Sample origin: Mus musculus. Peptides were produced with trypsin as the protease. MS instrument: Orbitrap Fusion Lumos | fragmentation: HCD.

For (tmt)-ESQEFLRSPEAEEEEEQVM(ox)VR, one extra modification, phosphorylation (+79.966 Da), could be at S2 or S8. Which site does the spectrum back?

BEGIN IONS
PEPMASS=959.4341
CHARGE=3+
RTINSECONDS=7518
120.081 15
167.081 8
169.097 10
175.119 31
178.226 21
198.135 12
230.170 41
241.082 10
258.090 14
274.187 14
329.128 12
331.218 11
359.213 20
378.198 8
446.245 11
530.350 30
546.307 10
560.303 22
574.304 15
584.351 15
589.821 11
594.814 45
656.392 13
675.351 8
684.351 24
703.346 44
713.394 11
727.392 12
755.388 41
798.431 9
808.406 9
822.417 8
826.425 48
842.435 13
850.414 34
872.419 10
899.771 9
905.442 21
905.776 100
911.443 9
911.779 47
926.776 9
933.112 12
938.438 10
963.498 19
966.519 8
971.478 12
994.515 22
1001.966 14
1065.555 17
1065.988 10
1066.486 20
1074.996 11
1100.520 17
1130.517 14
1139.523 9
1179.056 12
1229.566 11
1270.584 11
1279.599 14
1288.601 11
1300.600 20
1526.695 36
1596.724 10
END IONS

Judged by b(7)^2 at 560.303, b(4) at 703.346 and b(5) at 850.414, the fit is to S8 and not to S2. It sits on S8: (tmt)-ESQEFLRS(ph)PEAEEEEEQVM(ox)VR.

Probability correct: 99%
Peak annotations: y(1) 175.119; y(2) 274.187; b(1) 359.213; b(2) 446.245; b(3) 574.304; b(4) 703.346; b(5) 850.414; b(6) 963.498; b(7)^2 560.303; y(5)-CH4SO 584.351; y(6)-CH4SO 713.394; y(7)-CH4SO 842.435; y(8)-CH4SO 971.478; y(9)-CH4SO 1100.520; y(10)-CH4SO 1229.566; y(11)-CH4SO 1300.600; y(13)-CH4SO 1526.695; b(8)-H3PO4^2 594.814; b(13)-H3PO4^2 872.419; b(16)-H3PO4^2 1065.988; a(1) 331.218; a(3) 546.307; a(4) 675.351; a(5) 822.417; precursor-H3PO4^3 926.776; imm. F 120.081; cleaved tag 230.170; b(16)-H3PO4^2 iso1 1066.486